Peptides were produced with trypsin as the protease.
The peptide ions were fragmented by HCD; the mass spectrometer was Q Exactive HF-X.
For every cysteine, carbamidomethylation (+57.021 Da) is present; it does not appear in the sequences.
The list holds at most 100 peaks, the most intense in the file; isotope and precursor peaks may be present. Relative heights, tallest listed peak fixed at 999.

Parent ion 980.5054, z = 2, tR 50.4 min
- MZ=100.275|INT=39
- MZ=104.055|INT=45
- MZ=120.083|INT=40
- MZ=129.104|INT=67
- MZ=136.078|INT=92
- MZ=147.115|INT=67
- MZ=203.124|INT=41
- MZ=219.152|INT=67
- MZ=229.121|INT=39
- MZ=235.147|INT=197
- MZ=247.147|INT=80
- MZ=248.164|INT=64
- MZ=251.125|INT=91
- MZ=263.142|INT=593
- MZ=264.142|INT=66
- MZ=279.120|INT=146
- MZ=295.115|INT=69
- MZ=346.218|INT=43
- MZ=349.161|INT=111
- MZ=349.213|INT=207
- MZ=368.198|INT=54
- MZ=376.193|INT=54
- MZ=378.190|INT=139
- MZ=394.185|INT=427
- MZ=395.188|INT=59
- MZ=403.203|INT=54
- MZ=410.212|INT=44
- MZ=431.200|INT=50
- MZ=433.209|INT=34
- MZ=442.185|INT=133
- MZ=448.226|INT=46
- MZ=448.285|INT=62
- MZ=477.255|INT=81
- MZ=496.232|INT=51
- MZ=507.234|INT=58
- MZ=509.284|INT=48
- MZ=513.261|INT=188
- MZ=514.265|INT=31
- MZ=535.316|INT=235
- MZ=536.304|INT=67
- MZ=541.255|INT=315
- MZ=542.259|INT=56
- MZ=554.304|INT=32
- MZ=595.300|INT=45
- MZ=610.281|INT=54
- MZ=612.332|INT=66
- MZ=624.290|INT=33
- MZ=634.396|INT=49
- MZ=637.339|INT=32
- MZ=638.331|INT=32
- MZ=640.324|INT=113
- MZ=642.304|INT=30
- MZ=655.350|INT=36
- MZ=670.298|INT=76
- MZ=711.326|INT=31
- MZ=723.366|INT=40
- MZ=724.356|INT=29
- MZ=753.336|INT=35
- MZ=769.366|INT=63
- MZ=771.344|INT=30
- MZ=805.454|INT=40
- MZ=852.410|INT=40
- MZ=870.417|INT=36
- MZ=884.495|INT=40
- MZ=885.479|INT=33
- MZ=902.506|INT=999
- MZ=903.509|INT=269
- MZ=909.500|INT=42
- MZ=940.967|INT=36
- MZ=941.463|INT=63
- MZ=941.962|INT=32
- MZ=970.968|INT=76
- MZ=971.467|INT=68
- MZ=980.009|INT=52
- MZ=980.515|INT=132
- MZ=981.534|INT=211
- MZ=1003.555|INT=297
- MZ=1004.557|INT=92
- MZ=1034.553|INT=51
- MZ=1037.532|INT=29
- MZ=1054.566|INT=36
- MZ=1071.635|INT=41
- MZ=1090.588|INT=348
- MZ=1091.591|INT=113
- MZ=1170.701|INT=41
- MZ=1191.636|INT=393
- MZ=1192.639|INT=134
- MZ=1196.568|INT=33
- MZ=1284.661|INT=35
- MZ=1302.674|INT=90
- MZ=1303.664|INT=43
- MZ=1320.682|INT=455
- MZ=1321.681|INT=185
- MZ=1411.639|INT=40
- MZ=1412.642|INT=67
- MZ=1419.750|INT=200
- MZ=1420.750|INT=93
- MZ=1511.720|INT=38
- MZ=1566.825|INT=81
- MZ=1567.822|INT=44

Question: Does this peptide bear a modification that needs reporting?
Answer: None.

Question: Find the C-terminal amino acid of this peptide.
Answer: Residue: lysine (K).

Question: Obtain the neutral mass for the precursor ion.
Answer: 1958.996 Da. Working: subtract the proton mass 1.00728 from the m/z, then multiply by 2.

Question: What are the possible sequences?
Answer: VYMFVETSTPGNVSVTTK
Reliability: near certain, 99%
Alternative assignments: none close

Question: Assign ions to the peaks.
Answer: y9 = 902.506; b2 = 263.142; y13 = 1320.682; b3 = 394.185; y12 = 1191.636; y11 = 1090.588; b4 = 541.255; y10 = 1003.555; y9 isotope = 903.509; y5 = 535.316; y3 = 349.213; y14 = 1419.750; a2 = 235.147; a4 = 513.261; y13 isotope = 1321.681; int(MF) = 279.120; int(MFV) = 378.190; y12 isotope = 1192.639; int(YMF) = 442.185; b5 = 640.324; y11 isotope = 1091.591; y14 isotope = 1420.750; Imm-Y = 136.078; y10 isotope = 1004.557; int(MF-CO) = 251.125; y13-H2O = 1302.674; y15 = 1566.825; int(FV) = 247.147; int(YM) = 295.115; y1-H2O = 129.104; y1 = 147.115; int(FV-CO) = 219.152; a5 = 612.332; y2 = 248.164; b6 = 769.366; y4 = 448.285; b3 isotope = 395.188; int(MFVE) = 507.234; b4 isotope = 542.259; int(FVE) = 376.193; int(PGNV) = 368.198; Imm-M = 104.055; y15 isotope = 1567.822; Imm-F = 120.083; y8 = 805.454; b7-H2O = 852.410; y9-H2O = 884.495; int(VE) = 229.121; b7 = 870.417; y9-NH3 = 885.479; int(PGNVSV) = 554.304; a4 isotope = 514.265

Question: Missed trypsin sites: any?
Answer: None were missed.